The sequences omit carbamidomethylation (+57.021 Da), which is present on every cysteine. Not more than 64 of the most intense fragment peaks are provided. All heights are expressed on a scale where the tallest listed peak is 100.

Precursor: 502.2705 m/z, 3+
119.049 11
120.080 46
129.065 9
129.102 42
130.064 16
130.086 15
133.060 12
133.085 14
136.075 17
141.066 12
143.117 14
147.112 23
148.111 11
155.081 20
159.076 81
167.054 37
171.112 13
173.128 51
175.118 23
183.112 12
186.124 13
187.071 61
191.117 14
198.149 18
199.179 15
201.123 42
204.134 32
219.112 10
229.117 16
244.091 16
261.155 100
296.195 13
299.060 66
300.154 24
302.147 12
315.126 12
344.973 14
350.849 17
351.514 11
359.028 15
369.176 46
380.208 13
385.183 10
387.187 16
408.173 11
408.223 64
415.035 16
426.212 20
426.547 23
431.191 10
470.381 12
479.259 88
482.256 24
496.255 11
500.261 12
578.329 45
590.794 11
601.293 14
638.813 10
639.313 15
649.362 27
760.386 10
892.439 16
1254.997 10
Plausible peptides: {"DALSLLDQAVAFGGK": "99%"}
Monoisotopic mass: 1503.7933 Da
Precursor error: -2.4 ppm
Cleavages seen: 10 of 14
From protein: DNA polymerase III subunit gamma/tau (dnaX, A0A0K2G706)
Precursor neutral mass: 1503.790 Da
Stretches of unproven order: D1-A2, L5-Q8
Labelled peaks: imm(F) = 120.080; y1-H2O = 129.102; y1-NH3 = 130.086; internal AV-CO = 143.117; y1 = 147.112; a2 = 159.076; internal AV = 171.112; internal LS-CO = 173.128; internal LS-H2O = 183.112; y2-H2O = 186.124; b2 = 187.071; internal AF-CO = 191.117; internal LS = 201.123; y2 = 204.134; internal AF = 219.112; internal LD = 229.117; internal DQ = 244.091; y3 = 261.155; b3 = 300.154; internal DQA = 315.126; b4-H2O = 369.176; b4 = 387.187; y4 = 408.223; y5 = 479.259; b5-H2O = 482.256; y6 = 578.329; y7 = 649.362

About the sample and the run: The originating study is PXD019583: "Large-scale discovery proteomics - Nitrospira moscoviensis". This one is from Nitrospira moscoviensis. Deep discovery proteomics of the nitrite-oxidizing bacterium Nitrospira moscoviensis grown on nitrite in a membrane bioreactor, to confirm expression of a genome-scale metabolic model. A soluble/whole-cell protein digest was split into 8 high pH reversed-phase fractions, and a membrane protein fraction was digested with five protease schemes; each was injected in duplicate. Sample details: run type: fraction series; strain: M-1; genome: NZ_CP011801.1; material: cells; medium: NOB mineral salts medium with nitrite; setting: membrane bioreactor, steady state; extract: soluble protein fraction, high pH reversed-phase fractionated; fraction: high pH fraction 6. Proteolytic enzyme: trypsin. The instrument used was Q Exactive.